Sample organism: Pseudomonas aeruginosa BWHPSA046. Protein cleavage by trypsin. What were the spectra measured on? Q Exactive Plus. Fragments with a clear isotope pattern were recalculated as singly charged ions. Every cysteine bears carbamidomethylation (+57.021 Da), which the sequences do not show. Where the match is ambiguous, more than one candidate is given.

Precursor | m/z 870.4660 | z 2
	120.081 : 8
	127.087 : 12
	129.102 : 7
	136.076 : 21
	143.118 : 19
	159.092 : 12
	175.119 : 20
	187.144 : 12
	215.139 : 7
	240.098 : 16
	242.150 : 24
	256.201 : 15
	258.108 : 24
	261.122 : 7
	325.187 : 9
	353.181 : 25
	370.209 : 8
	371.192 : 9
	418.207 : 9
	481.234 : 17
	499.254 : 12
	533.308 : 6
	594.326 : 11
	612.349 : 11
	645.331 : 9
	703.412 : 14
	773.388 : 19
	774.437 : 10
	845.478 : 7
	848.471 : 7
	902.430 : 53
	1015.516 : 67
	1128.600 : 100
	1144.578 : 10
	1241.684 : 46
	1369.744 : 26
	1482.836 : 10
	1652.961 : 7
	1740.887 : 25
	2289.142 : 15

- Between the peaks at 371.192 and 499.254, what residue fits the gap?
  The peaks are 128.062 apart, matching glutamine (Q) with residue mass 128.059.

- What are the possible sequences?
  {"EQLQILLEQNINER": "firm, 99%"}

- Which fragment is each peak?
  175.119: y1
418.207: y3
645.331: y5
773.388: y6
902.430: y7
1015.516: y8
1128.600: y9
1241.684: y10
1369.744: y11
1482.836: y12
258.108: b2
371.192: b3
499.254: b4
240.098: b2-H2O
353.181: b3-H2O
594.326: b5-H2O
242.150: internal QL
370.209: internal QLQ